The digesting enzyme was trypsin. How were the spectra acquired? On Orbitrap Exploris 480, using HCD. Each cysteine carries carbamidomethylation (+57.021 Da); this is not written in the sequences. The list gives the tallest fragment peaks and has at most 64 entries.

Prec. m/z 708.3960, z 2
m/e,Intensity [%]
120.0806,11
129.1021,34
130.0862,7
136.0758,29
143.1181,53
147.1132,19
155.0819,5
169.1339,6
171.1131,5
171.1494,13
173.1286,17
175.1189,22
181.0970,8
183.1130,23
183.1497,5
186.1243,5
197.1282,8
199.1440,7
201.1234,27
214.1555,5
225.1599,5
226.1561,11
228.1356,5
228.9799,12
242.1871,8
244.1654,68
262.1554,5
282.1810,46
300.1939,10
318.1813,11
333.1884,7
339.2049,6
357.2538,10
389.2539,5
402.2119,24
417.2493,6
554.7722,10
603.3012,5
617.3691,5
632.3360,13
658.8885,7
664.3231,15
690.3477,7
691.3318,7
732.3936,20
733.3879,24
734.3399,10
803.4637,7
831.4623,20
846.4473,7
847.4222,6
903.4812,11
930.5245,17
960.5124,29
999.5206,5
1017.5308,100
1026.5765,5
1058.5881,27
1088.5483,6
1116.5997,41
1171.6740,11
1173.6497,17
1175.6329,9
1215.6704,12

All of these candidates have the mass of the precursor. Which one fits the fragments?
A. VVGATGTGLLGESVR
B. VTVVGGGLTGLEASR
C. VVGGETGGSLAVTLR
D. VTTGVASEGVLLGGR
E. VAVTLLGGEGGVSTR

(B)

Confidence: confident
Fragment ions: 1017.53 y(11); 282.18 b(3)-H2O; 1116.60 y(12); 960.51 y(10); 201.12 b(2); 733.39 y(7); 183.11 b(2)-H2O; 175.12 y(1); 173.13 a(2); 632.34 y(6); 1215.67 y(13); 903.48 y(9); 300.19 b(3); 333.19 y(3); 999.52 y(11)-H2O; 228.14 int. GGL